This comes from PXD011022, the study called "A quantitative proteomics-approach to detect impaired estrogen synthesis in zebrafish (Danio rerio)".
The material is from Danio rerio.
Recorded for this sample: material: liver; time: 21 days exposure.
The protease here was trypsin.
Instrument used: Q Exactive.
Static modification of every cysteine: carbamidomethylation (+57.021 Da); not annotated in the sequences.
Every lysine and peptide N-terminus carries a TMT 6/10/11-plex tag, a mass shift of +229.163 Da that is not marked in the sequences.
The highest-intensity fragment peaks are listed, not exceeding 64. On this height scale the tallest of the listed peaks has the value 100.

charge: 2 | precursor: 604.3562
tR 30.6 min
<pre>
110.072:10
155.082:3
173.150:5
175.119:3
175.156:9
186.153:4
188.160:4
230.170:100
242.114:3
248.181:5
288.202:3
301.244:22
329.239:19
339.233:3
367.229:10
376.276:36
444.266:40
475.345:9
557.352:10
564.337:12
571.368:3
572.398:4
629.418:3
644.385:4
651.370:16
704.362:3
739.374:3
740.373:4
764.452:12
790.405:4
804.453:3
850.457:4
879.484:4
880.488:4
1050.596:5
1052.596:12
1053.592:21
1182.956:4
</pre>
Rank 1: VDISGMK (0.99)
PTMs: only the fixed ones
Chemical formula: C47[13C]8H96N10[15N]2O15S
Calculated monoisotopic mass: 1206.7048 Da
Backbone bonds with an ion: 5 of 6
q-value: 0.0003
Protein: Large ribosomal subunit protein eL6 (rpl6, Q567N5)
Location: 178-184
Measured neutral mass: 1206.698 Da
Order not fixed by the main ion series: G5-M6
Explained peaks: 230.17: whole tag; 444.27: b2; 376.28: y1; 301.24: a1; 329.24: b1; 651.37: y4; 564.34: y3; 764.45: y5; 557.35: b3; 644.39: b4; 880.49: y6 M+1; 879.48: y6